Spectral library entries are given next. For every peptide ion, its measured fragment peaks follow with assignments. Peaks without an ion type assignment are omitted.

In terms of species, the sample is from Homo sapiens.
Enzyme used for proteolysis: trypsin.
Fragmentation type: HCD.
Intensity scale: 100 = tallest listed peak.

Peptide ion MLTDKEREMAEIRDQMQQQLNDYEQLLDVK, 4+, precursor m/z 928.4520
m/z 101.071 (49) [immonium Q]
m/z 102.055 (8) [immonium E]
m/z 104.053 (29) [immonium M]
m/z 129.102 (81) [y1-18]
m/z 130.086 (18) [y1-17]
m/z 136.076 (43) [immonium Y]
m/z 147.113 (37) [y1]
m/z 187.144 (11) [int LT-28]
m/z 197.128 (14) [int LT-18]
m/z 214.155 (9) [int QL-28]
m/z 215.139 (8) [int LT]
m/z 217.137 (100) [a2]
m/z 228.170 (8) [y2-18]
m/z 230.077 (11) [int ND]
m/z 240.098 (25) [int EQ-18]
m/z 242.150 (14) [int QL]
m/z 245.132 (22) [b2]
m/z 246.181 (55) [y2]
m/z 257.124 (10) [int QQ]
m/z 258.108 (13) [int EQ]
m/z 293.113 (8) [int YE]
m/z 342.202 (9) [int LLD]
m/z 361.208 (31) [y3]
m/z 393.140 (8) [int NDY]
m/z 421.170 (8) [int YEQ]
m/z 470.260 (7) [int QLLD]
m/z 474.292 (22) [y4]
m/z 587.376 (19) [y5]
m/z 698.415 (8) [y6-17]
m/z 702.664 (13) [b17^3+]
m/z 715.436 (12) [y6]
m/z 745.350 (16) [b18^3+]
m/z 844.480 (19) [y7]
m/z 859.914 (17) [b14^2+]
m/z 923.945 (10) [b15^2+]
m/z 989.464 (17) [b16^2+]
m/z 1007.544 (20) [y8]
m/z 1053.494 (44) [b17^2+]
m/z 1117.525 (26) [b18^2+]
m/z 1122.562 (13) [y9]
m/z 1181.555 (19) [b19^2+]
m/z 1236.610 (19) [y10]
Match confidence: 0.99

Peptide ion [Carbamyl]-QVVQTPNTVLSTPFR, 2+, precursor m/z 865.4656
m/z 101.071 (6) [immonium Q]
m/z 120.081 (9) [immonium F]
m/z 144.077 (7) [a1]
m/z 172.072 (77) [b1]
m/z 175.119 (5) [y1]
m/z 212.103 (5) [int PN]
m/z 228.134 (16) [int VQ]
m/z 230.113 (8) [int QT]
m/z 271.140 (100) [b2]
m/z 327.202 (9) [int VVQ]
m/z 329.182 (12) [int VQT]
m/z 342.214 (6) [a3]
m/z 370.208 (45) [b3]
m/z 419.240 (19) [y3]
m/z 498.267 (7) [b4]
m/z 520.286 (6) [y4]
m/z 566.312 (9) [y10^2+]
m/z 599.315 (19) [b5]
m/z 607.320 (11) [y5]
m/z 671.860 (6) [y12-18^2+]
m/z 720.405 (16) [y6]
m/z 819.471 (4) [y7]
m/z 1131.616 (81) [y10]
m/z 1232.664 (37) [y11]
m/z 1342.712 (7) [y12-18]
m/z 1343.704 (10) [y12-17]
m/z 1360.724 (34) [y12]
m/z 1459.791 (11) [y13]
Match confidence: 0.99

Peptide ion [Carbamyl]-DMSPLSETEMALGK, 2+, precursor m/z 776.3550
m/z 104.053 (90) [immonium M]
m/z 129.102 (8) [y1-18]
m/z 147.113 (8) [y1]
m/z 157.097 (8) [int SP-28]
m/z 159.040 (9) [b1]
m/z 183.149 (28) [int PL-28]
m/z 185.092 (5) [int SP]
m/z 186.124 (4) [y2-18]
m/z 191.085 (6) [int MS-28]
m/z 204.134 (39) [y2]
m/z 211.144 (20) [int PL]
m/z 219.080 (13) [int MS]
m/z 262.086 (12) [a2]
m/z 272.070 (5) [b2-18]
m/z 280.165 (5) [int SPL-18]
m/z 290.080 (74) [b2]
m/z 298.176 (14) [int SPL]
m/z 317.218 (15) [y3]
m/z 349.118 (15) [a3]
m/z 359.102 (21) [b3-18]
m/z 377.112 (30) [b3]
m/z 388.256 (12) [y4]
m/z 427.219 (5) [int PLSE]
m/z 456.155 (9) [b4-18]
m/z 474.165 (6) [b4]
m/z 519.296 (9) [y5]
m/z 528.265 (3) [int PLSET]
m/z 579.297 (9) [y11-18^2+]
m/z 587.250 (5) [b5]
m/z 588.302 (93) [y11^2+]
m/z 622.813 (6) [y12-18^2+]
m/z 631.819 (18) [y12^2+]
m/z 648.337 (5) [y6]
m/z 657.312 (4) [int PLSETE]
m/z 749.386 (17) [y7]
m/z 878.428 (16) [y8]
m/z 947.442 (3) [y9-18]
m/z 965.461 (60) [y9]
m/z 1078.546 (14) [y10]
m/z 1157.582 (5) [y11-18]
m/z 1175.598 (100) [y11]
m/z 1262.627 (13) [y12]
Match confidence: 0.99

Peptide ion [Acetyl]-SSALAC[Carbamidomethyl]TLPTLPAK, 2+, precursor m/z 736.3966
m/z 102.055 (8) [a1]
m/z 129.102 (45) [y1-18]
m/z 130.086 (16) [y1-17]
m/z 147.112 (43) [y1]
m/z 159.075 (4) [int SA]
m/z 185.128 (5) [int AL]
m/z 199.070 (21) [b2-18]
m/z 201.123 (10) [y2-17]
m/z 217.081 (7) [b2]
m/z 218.150 (5) [y2]
m/z 270.107 (80) [b3-18]
m/z 282.178 (6) [int LPA]
m/z 288.117 (100) [b3]
m/z 315.201 (82) [y3]
m/z 401.202 (57) [b4]
m/z 428.284 (6) [y4]
m/z 472.238 (32) [b5]
m/z 626.387 (56) [y6]
m/z 1000.543 (23) [y9]
m/z 1071.589 (10) [y10]
Match confidence: 0.99